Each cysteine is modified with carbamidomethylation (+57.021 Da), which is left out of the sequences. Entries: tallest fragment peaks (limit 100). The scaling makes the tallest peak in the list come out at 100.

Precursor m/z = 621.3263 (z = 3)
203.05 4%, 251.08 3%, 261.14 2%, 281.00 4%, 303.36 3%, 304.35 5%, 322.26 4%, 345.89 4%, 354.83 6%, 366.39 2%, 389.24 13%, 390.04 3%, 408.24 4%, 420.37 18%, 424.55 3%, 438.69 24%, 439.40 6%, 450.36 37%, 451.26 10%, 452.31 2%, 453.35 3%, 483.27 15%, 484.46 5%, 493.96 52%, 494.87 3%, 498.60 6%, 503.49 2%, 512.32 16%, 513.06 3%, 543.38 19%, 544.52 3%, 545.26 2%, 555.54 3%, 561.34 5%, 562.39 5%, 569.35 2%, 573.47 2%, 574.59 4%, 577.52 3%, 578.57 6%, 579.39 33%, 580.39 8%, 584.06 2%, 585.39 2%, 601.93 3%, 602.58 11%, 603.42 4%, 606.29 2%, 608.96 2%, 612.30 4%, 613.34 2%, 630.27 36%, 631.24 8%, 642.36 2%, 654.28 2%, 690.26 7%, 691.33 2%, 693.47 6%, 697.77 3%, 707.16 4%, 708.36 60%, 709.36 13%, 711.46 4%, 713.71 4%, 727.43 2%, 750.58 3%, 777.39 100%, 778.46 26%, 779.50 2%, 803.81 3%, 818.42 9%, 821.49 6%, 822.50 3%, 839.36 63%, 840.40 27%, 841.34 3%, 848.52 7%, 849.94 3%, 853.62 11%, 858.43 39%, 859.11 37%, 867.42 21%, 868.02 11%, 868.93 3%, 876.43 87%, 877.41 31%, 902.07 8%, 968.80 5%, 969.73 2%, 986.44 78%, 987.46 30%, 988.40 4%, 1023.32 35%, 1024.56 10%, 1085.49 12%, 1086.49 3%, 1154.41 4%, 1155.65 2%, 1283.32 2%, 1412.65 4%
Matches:
1. RAPSAFFVFMEEFRK, probability 99%
Calculated monoisotopic mass: 1860.9345 Da; Precursor error: +12.1 ppm; Explained intensity: 72%; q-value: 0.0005; From protein: HMGB1 (Os06g0728000, B9FR00); Species: Oryza sativa; Measured neutral mass: 1860.957 Da
Ions assigned: 450.36 y_3, 579.39 y_4, 708.36 y_5, 839.36 y_6, 420.37 y_6++, 986.44 y_7, 493.96 y_7++, 1085.49 y_8, 543.38 y_8++, 853.62 y_14++, 483.27 b_5, 630.27 b_6, 777.39 b_7, 389.24 b_7++, 876.43 b_8, 438.69 b_8++, 512.32 b_9++, 642.36 b_11++, 1412.65 b_12, 858.43 b_14++, 561.34 y_4-H2O, 612.30 b_6-H2O, 451.26 y_3 isotope, 484.46 b_5 isotope, 580.39 y_4 isotope, 631.24 b_6 isotope, 709.36 y_5 isotope, 778.46 b_7 isotope, 840.40 y_6 isotope, 877.41 b_8 isotope, 987.46 y_7 isotope, 1086.49 y_8 isotope

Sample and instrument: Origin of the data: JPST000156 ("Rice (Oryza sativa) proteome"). This one is from Oryza sativa. The sample: material: undifferentiated cultured cells; extract: tryptic digest; fraction: IEF fraction 5. The peptides result from digestion with trypsin. These spectra were measured on LTQ Orbitrap. Fragment masses are of low resolution, good to about 0.5 m/z.